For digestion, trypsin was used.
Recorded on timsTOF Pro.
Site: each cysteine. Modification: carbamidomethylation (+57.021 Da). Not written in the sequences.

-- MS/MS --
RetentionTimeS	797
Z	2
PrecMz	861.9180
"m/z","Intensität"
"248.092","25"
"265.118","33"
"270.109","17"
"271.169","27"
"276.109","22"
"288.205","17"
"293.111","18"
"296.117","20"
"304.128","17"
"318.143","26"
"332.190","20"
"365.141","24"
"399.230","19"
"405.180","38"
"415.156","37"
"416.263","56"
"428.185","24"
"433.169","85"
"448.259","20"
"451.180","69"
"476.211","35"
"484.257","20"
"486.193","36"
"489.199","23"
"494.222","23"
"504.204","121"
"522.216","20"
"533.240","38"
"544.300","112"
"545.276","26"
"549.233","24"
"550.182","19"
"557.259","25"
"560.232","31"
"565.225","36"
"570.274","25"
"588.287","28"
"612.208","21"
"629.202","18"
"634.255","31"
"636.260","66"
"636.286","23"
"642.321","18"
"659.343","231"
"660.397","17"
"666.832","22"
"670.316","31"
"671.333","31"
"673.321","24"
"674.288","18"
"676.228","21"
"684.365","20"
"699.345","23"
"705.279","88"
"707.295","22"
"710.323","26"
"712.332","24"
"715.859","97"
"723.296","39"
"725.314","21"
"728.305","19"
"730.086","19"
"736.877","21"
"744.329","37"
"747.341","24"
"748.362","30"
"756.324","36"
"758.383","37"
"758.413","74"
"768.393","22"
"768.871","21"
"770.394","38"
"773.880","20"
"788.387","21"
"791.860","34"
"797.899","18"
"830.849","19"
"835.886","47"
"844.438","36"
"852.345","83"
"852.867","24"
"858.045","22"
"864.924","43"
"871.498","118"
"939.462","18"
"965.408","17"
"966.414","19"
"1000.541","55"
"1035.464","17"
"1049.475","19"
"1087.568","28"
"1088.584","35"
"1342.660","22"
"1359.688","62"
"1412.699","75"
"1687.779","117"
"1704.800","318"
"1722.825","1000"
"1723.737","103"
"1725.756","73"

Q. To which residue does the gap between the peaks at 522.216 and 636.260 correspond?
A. Subtraction gives 114.044, which matches the residue mass of asparagine (N) (114.043).

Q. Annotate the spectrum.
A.
ion	m/z
y2	288.205
y3	416.263
y5	659.343
y6	758.413
y7	871.498
y8	1000.541
y9	1087.568
y9++	544.300
y12	1359.688
y13++	715.859
b2	293.111
b4	451.180
b5	522.216
b6	636.260
b7	723.296
b8	852.345
b9	965.408
y3-NH3	399.230
y5-NH3	642.321
y12-NH3	1342.660
y12-H2O++	671.333
y13-H2O	1412.699
y14-H2O++	788.387
b4-H2O	433.169
b5-H2O	504.204
b7-H2O	705.279
a2	265.118
a5	494.222
parent	1722.825
b9 isotope	966.414

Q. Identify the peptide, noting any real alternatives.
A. EYASANSELVNEQIR (confidence 99%)

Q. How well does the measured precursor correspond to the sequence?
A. From the calculated m/z, 861.9183, an error of -0.3 ppm follows.

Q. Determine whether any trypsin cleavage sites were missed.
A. The peptide contains none.

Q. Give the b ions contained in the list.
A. b2, b4, b5, b6, b7, b8 and b9.

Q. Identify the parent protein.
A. Regulatory protein LEU3 (LEU3, P08638), residues 344 to 358.